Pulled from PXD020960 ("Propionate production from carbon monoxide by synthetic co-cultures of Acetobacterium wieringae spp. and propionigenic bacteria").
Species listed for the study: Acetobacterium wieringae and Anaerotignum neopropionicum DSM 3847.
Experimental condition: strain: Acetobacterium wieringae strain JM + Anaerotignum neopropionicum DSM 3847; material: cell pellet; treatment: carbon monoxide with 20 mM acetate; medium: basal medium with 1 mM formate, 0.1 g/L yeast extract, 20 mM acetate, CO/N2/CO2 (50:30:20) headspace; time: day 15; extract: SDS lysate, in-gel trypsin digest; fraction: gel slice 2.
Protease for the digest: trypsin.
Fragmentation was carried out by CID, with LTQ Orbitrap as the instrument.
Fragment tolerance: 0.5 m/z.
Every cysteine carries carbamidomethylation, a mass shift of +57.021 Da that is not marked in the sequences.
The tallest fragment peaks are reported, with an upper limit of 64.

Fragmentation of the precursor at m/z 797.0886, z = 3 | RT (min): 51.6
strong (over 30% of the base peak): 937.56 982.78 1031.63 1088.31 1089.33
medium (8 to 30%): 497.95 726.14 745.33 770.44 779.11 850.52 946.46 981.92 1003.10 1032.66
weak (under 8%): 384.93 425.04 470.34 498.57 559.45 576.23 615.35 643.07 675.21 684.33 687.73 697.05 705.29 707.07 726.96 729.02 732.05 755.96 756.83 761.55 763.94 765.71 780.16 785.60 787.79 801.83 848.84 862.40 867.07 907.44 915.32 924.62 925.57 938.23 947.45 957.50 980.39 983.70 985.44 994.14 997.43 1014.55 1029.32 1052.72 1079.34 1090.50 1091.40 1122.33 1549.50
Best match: ADVVLPALAFPEVSGTFVNTEGR - fairly confident
Intensity explained: 30% | Precursor neutral mass: 2388.244 Da | Order taken from the database: A1-V3, P6-A7, P11-S14, G15-F17, N19-R23
Explained peaks: 497.95 is b(5); 576.23 is y(5); 675.21 is y(6); 705.29 is b(14)++; 770.44 is y(14)++; 779.11 is b(8); 780.16 is b(8) isotope; 850.52 is b(9); 862.40 is y(16)++; 907.44 is b(18)++; 937.56 is y(18)-H2O++; 946.46 is y(18)++; 980.39 is y(9); 997.43 is b(10); 1003.10 is y(19)++; 1052.72 is y(20)++